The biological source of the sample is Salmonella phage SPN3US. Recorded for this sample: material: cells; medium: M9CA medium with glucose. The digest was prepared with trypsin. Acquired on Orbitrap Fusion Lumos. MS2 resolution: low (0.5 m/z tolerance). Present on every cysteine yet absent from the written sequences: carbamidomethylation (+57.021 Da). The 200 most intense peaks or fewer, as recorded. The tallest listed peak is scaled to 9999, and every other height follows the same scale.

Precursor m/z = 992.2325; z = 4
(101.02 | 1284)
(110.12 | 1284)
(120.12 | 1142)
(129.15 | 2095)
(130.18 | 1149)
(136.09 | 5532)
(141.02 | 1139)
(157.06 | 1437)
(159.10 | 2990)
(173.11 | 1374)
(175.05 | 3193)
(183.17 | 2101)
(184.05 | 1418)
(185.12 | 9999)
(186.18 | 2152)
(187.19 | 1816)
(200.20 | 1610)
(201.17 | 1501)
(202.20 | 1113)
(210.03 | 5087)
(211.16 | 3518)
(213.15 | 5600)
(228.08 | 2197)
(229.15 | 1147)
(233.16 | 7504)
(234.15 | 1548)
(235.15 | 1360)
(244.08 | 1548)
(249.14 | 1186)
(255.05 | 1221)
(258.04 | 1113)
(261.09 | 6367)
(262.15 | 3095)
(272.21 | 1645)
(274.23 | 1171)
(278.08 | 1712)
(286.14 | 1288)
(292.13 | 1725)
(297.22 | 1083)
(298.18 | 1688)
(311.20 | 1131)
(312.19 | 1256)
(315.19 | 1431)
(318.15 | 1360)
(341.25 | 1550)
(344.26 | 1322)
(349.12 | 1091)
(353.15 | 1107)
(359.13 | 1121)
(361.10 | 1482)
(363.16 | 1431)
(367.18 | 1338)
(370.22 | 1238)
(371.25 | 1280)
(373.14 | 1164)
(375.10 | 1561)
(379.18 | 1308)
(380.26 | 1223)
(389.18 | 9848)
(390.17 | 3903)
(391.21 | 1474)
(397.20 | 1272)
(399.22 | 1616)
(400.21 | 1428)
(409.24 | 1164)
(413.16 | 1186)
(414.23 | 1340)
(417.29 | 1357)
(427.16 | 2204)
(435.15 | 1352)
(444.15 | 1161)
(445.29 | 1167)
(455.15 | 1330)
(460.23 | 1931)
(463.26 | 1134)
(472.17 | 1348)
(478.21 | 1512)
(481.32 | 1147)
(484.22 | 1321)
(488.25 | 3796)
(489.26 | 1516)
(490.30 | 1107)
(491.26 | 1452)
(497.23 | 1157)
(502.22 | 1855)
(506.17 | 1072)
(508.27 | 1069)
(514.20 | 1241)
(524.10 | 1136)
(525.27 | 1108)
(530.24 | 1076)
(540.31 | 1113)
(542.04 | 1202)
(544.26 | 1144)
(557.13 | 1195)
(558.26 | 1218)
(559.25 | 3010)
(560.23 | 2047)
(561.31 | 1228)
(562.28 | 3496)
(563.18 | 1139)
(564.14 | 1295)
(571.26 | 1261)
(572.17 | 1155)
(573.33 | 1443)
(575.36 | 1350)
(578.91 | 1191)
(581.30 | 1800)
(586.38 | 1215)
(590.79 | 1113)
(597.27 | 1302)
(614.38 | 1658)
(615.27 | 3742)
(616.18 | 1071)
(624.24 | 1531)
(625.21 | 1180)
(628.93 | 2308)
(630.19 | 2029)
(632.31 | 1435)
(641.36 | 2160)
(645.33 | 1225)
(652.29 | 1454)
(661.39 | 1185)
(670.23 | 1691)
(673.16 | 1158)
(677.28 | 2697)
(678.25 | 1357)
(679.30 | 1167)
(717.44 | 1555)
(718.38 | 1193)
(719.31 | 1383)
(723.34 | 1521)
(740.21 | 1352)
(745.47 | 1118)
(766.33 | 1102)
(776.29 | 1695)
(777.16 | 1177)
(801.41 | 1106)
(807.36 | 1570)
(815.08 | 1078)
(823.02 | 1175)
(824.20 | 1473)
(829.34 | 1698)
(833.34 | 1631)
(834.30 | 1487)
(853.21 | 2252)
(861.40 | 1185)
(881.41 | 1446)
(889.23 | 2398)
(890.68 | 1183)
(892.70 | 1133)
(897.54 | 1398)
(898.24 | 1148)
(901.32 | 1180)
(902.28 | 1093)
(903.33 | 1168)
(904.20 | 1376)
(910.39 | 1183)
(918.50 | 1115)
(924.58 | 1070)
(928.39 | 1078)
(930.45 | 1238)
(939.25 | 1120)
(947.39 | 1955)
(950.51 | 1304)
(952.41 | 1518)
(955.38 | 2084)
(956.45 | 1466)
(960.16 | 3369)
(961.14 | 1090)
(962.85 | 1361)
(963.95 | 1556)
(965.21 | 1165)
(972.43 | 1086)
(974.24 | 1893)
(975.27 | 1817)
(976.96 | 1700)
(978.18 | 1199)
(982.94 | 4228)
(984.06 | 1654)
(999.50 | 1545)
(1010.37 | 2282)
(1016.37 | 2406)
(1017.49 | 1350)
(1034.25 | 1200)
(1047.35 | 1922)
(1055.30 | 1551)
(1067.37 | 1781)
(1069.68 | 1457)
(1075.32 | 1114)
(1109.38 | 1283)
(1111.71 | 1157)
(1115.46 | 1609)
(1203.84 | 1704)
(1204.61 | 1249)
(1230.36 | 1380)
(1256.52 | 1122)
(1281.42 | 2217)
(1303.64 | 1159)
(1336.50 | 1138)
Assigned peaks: [(175.05, "y1"), (562.28, "y5"), (677.28, "y6"), (776.29, "y7"), (889.23, "y8"), (960.16, "y9"), (1047.35, "y10"), (1281.42, "y12"), (1055.30, "y19++"), (740.21, "b8"), (853.21, "b9"), (952.41, "b10"), (1067.37, "b11"), (1230.36, "b12"), (972.43, "b19++"), (136.09, "Y immonium"), (563.18, "y5 isotope"), (678.25, "y6 isotope"), (961.14, "y9 isotope")]
Candidate: AAQGAFHGIVDYTESPLVSIDFNHDPHSAIVDGTQTR, confident
Mods: none
Calculated monoisotopic mass: 3964.8980 Da
Mass error: +0.7 ppm
Matched intensity: 12%
Bonds covered: 15 of 36
Measured neutral mass: 3964.901 Da